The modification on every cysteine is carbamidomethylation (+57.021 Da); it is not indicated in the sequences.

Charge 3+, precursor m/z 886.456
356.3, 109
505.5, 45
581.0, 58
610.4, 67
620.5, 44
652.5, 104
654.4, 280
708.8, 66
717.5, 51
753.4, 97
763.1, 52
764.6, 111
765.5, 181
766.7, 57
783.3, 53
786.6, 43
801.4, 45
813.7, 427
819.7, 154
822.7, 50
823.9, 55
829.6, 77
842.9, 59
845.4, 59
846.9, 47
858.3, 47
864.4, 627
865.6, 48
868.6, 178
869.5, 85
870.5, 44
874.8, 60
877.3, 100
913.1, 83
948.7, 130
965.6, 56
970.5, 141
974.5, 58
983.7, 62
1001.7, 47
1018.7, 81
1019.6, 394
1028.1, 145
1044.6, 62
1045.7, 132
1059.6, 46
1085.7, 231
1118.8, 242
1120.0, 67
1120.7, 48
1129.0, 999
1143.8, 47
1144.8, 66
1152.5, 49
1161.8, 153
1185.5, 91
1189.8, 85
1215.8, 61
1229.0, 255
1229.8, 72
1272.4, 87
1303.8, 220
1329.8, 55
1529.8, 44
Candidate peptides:
* LSSISDDDSVNLNK(+8.01)PVTFANAYLR(+10.01) (99%)
Formula: C103[13C]12H183N25[15N]6O40
Matched intensity: 43%
Bonds covered: 12 of 23
Explained peaks:
- 717.5: y6
- 753.4: y20(3+)
- 763.1: y13(2+)
- 864.4: y7
- 865.6: y7+i
- 913.1: y16(2+)
- 948.7: y8-NH3
- 965.6: y8
- 970.5: y17(2+)
- 1019.6: b10
- 1028.1: y18(2+)
- 1085.7: y19(2+)
- 1129.0: y20(2+)
- 1143.8: y10-H2O
- 1144.8: y10-NH3
- 1161.8: y10
- 1185.5: y21(2+)

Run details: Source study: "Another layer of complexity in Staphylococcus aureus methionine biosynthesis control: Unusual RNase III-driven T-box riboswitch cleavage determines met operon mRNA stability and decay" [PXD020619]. Sample: Staphylococcus aureus subsp. aureus str. Newman. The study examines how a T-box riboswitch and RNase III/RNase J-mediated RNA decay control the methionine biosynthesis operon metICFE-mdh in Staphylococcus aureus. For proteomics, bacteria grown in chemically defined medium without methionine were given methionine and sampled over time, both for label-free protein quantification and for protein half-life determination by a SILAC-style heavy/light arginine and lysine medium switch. Cleavage enzyme: trypsin. Peptide fragmentation: CID. The fragment scans are low resolution (about ±0.5 m/z).